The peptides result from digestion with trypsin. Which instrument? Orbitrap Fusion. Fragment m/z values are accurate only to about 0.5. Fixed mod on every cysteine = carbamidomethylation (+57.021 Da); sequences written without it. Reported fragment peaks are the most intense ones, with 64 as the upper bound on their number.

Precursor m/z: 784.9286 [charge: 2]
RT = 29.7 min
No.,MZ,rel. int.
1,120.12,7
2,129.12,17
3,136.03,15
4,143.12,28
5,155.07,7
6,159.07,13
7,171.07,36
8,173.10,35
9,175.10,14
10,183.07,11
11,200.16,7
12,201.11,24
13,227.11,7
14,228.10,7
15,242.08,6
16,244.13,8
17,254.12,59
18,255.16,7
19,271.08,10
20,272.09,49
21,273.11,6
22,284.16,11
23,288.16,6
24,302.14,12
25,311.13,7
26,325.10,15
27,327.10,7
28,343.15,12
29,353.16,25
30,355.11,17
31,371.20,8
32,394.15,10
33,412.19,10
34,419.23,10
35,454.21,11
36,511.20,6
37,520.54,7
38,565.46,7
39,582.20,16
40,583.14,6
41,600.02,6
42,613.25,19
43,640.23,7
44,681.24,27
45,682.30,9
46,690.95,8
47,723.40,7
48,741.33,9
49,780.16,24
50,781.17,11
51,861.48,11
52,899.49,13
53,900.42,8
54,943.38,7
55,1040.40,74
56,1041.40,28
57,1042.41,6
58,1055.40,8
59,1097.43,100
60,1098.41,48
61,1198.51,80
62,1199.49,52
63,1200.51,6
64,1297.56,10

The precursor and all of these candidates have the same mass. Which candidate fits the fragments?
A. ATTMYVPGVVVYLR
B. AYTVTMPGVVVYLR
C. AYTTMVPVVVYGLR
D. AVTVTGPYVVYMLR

Answer: D
Matched fragment ions of the b and y series: 4 for A, 2 for B, 2 for C and 16 for D.

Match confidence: 99%
Interpreted peaks: y1 = 175.10 | y2 = 288.16 | y3 = 419.23 | y4 = 582.20 | y5 = 681.24 | y7 = 943.38 | y8 = 1040.40 | y9 = 1097.43 | y10 = 1198.51 | y11 = 1297.56 | b2 = 171.07 | b3 = 272.09 | b4 = 371.20 | y2-NH3 = 271.08 | y11-H2O²⁺ = 640.23 | y12-H2O²⁺ = 690.95 | b3-H2O = 254.12 | b4-H2O = 353.16 | b5-H2O = 454.21 | b6-H2O = 511.20 | a2 = 143.12 | a3 = 244.13 | a4 = 343.15 | imm(Y) = 136.03 | y4 13C = 583.14 | y5 13C = 682.30 | y8 13C = 1041.40 | y9 13C = 1098.41 | y10 13C = 1199.49